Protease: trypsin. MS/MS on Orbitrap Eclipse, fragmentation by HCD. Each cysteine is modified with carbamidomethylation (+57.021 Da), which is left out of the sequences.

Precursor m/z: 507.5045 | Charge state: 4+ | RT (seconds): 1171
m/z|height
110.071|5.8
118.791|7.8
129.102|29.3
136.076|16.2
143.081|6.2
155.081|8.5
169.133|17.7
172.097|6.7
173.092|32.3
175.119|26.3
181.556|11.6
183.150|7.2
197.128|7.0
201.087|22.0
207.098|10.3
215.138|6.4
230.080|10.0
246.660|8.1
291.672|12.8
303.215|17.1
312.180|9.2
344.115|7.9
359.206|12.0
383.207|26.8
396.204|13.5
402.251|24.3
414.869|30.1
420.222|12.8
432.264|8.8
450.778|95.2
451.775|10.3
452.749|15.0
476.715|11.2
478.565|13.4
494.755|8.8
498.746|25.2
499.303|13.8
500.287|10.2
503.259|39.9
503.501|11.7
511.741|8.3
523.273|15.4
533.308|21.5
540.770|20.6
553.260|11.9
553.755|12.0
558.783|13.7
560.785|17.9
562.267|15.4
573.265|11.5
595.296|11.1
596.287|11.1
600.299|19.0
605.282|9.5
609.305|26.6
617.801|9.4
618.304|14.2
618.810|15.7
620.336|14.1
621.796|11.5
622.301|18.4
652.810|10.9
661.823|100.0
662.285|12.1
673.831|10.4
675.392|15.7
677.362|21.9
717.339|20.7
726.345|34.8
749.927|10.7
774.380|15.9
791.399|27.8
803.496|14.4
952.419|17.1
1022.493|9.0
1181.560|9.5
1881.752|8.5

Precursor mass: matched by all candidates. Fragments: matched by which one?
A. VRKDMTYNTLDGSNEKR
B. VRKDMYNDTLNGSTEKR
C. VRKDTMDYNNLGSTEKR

B, peptide VRKDMYNDTLNGSTEKR. Compare the matched b and y ions: 5 for A, 16 for B and 10 for C.

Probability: 99%
What each peak is: 136.076 imm. Y | 175.119 y1 | 303.215 y2 | 396.204 y7 2+ | 432.264 y3 | 452.749 y8 2+ | 494.755 y9-NH3 2+ | 499.303 b4 | 511.741 b8 2+ | 533.308 y4 | 553.260 b9-H2O 2+ | 553.755 b9-NH3 2+ | 560.785 y10 2+ | 562.267 b9 2+ | 617.801 y11 2+ | 618.304 b16 3+ | 618.810 b10 2+ | 620.336 y5 | 677.362 y6 | 774.380 y7-NH3 | 791.399 y7